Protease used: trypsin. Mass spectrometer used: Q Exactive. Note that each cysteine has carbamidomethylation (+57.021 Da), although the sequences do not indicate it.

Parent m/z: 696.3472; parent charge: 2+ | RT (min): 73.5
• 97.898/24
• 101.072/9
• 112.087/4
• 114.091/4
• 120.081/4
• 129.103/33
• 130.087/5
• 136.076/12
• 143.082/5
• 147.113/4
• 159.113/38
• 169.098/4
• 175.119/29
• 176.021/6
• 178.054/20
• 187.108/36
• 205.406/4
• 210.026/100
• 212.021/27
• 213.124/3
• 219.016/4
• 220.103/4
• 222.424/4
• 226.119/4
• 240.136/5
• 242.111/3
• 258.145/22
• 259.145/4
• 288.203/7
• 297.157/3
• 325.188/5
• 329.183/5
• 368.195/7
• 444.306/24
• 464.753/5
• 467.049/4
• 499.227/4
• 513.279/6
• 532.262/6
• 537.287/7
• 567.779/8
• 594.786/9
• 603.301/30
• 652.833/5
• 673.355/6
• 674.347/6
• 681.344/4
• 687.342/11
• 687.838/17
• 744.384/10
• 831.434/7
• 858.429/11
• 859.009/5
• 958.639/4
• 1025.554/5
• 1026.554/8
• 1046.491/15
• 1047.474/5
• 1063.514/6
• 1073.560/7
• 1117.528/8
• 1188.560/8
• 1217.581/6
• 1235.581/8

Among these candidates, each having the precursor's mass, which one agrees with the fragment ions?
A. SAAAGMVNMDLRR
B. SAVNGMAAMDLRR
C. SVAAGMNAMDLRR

Choice C, SVAAGMNAMDLRR.

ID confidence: 98%
What each peak is:
ion	m/z
R-17 immonium	112.09
internal AA	143.08
a2	159.11
b2-18	169.10
y1	175.12
b2	187.11
b3-18	240.14
b3	258.15
b4	329.18
b5-18	368.20
y3	444.31
y9^2+	532.26
y10^2+	567.78
y11-17^2+	594.79
y11^2+	603.30
y12^2+	652.83
prec-18^2+	687.34
prec-17^2+	687.84
y6-17	744.38
y7-17	858.43
y9-17	1046.49
y9	1063.51
y10-17	1117.53
y11-17	1188.56
b12	1217.58